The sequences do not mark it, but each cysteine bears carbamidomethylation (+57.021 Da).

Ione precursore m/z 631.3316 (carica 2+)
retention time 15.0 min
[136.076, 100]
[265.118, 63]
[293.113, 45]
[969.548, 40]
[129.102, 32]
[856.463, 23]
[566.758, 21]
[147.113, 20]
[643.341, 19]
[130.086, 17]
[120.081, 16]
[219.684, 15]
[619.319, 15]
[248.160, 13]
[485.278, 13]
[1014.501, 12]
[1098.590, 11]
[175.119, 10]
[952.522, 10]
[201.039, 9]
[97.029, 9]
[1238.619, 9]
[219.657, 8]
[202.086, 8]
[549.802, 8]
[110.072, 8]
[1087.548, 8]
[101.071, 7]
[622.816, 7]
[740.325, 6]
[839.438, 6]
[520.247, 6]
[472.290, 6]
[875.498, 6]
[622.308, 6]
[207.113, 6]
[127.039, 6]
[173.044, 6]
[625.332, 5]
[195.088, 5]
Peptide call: YELGRPPSNTK, probability 0.99
Chemical formula: C55H88N16O18
Mass error: +1.9 ppm
Share of listed intensity explained: 72%
Bond coverage: 6 of 10
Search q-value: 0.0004
Source protein: 40S ribosomal protein S8 (PF3D7_1408600, Q8IM10)
Taxon: Plasmodium falciparum
Measured neutral mass: 1260.649 Da
Ion assignments:
[136.076, 100] immonium Y
[265.118, 63] a2
[293.113, 45] b2
[969.548, 40] y9
[129.102, 32] y1-H2O
[856.463, 23] y8
[566.758, 21] ?
[147.113, 20] y1
[643.341, 19] y6
[130.086, 17] y1-NH3
[120.081, 16] ?
[219.684, 15] ?
[619.319, 15] b5
[248.160, 13] y2
[485.278, 13] y9++
[1014.501, 12] b9
[1098.590, 11] y10
[175.119, 10] ?
[952.522, 10] y9-NH3
[201.039, 9] ?
[97.029, 9] ?
[1238.619, 9] ?
[219.657, 8] ?
[202.086, 8] ?
[549.802, 8] y10++
[110.072, 8] ?
[1087.548, 8] ?
[101.071, 7] ?
[622.816, 7] parent-NH3++
[740.325, 6] ?
[839.438, 6] y8-NH3
[520.247, 6] ?
[472.290, 6] ?
[875.498, 6] ?
[622.308, 6] ?
[207.113, 6] ?
[127.039, 6] ?
[173.044, 6] ?
[625.332, 5] y6-H2O
[195.088, 5] ?

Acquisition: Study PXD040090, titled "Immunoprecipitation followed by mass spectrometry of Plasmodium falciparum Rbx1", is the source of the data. Sample: Plasmodium falciparum 3D7. Interaction partners of the Plasmodium falciparum RING-box protein Rbx1 were identified by Myc-Trap immunoprecipitation from parasites episomally expressing myc-tagged PfRbx1. Wild type D10 parasites processed the same way served as the control, with three experiments each. Recorded for this sample: treatment: Myc-Trap immunoprecipitation; extract: anti-Myc immunoprecipitate eluate. The digestion used trypsin. The peptide ions were fragmented by HCD; the mass spectrometer was Q Exactive HF.